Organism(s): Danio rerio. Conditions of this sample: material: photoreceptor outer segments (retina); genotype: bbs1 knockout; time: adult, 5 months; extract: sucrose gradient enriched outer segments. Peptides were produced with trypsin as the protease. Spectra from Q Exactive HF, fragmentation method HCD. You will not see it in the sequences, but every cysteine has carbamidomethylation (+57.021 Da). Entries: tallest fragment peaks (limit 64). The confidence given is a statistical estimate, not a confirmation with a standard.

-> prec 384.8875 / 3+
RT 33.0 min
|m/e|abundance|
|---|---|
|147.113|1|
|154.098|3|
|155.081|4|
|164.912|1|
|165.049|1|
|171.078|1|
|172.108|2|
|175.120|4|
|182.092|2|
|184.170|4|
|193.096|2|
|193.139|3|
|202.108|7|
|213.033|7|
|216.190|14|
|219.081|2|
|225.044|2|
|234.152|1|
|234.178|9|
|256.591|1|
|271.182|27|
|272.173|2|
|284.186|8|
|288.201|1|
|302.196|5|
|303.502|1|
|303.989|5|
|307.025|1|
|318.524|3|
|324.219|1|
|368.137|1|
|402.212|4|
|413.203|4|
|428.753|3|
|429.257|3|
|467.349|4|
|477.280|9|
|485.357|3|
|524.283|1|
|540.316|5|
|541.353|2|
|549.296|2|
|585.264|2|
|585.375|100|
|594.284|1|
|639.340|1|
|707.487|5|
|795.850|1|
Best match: QAPTVDIRPR, secure, 98%
Monoisotopic mass: 1151.6411 Da | Backbone bonds with an ion: 5 of 9 | Observed mass: 1151.641 Da
Peak labels: 175.12 is y1; 272.17 is y2; 541.35 is y4; 271.18 is y4++; 428.75 is y7++; 477.28 is y8++; 318.52 is y8+++; 182.09 is b2-H2O; 594.28 is b6-H2O; 172.11 is a2; 429.26 is y7++ isotope